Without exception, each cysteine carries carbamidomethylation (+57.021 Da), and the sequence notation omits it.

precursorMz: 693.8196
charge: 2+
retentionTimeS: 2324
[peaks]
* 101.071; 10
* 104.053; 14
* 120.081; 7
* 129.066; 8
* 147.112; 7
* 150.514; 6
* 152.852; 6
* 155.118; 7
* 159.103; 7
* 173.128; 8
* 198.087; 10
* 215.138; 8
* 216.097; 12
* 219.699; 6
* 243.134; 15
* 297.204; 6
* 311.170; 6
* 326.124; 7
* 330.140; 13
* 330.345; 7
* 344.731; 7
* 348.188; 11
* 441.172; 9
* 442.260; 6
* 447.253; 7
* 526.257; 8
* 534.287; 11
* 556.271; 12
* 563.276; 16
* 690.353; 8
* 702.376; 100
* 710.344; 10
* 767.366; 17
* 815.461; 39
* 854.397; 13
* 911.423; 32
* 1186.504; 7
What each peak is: 147.112 y_1+, 348.188 y_4+, 563.276 y_7+, 710.344 y_8+, 767.366 y_9+, 854.397 y_10+, 911.423 y_11+, 1186.504 y_14+, 173.128 a_2+, 104.053 immonium M, 120.081 immonium F
Peptide call: LSSGMGSGFGSAGGSK
Confidence: 0.99
Modifications: none | Precursor error: +0.1 ppm | Bonds covered: 8 of 15 | From protein: Keratin 18b (LOC115584132, A0A671XAV3) | Protein's organism: Sparus aurata
Further peaks fit a co-eluting peptide: GASQNIIPASTGAAK [z=2] - 129.066 b_2+, 216.097 b_3+, 447.253 y_5+, 534.287 y_6+, 702.376 y_8+, 815.461 y_9+

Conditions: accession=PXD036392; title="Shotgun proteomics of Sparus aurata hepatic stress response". The sample comes from Sparus aurata. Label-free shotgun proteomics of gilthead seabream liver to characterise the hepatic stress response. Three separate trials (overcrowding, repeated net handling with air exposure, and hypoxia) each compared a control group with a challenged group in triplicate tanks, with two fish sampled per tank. Conditions of this sample: material: liver; trial: net handling; time: 45 days. Proteins were cut into peptides with trypsin. The instrument was Q Exactive.